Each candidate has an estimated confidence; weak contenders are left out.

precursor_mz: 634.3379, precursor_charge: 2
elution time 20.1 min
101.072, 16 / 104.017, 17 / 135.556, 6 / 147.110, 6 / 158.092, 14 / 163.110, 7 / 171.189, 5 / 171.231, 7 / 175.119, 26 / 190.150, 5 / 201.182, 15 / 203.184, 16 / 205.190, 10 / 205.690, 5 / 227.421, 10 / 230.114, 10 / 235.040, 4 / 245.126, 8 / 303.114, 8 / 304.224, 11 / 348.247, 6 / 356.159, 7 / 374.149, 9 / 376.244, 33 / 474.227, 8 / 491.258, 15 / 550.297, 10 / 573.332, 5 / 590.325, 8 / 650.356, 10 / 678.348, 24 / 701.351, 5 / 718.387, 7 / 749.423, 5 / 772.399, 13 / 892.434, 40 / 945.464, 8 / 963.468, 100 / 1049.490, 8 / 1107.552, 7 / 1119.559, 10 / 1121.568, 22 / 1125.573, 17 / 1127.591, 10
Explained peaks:
| m/z | ion |
|---|---|
| 175.12 | y1 +R |
| 491.26 | y4 +TQS |
| 590.33 | y5 +V |
| 718.39 | y6 +Q |
| 892.43 | y7 +C[Propionamide] |
| 376.24 | b1 +[iTRAQ8plex]-A |
| 550.30 | b2 +C[Propionamide] |
| 678.35 | b3 +Q |
| 158.09 | y1-NH3 |
| 245.13 | y2-NH3 |
| 474.23 | y4-NH3 |
| 701.35 | y6-NH3 |
| 650.36 | a3 |
| 101.07 | imm. Q |
Proposed sequence: [iTRAQ8plex]-AC[Propionamide]QVTQSR
How sure: 90%
Elemental formula: C44[13C]7H90N17[15N]O17S
Calculated monoisotopic mass: 1266.6657 Da
Explained intensity: 38%
Bonds covered: 5 of 7
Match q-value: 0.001
Measured neutral mass: 1266.661 Da

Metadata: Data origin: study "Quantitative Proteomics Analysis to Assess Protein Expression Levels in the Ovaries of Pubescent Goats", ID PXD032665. Species: Capra hircus. Sample conditions: strain: Anhui white goat; material: ovary; itraq mix: prepubertal and pubertal ovaries. The digestion used trypsin. Data were collected on Q Exactive HF.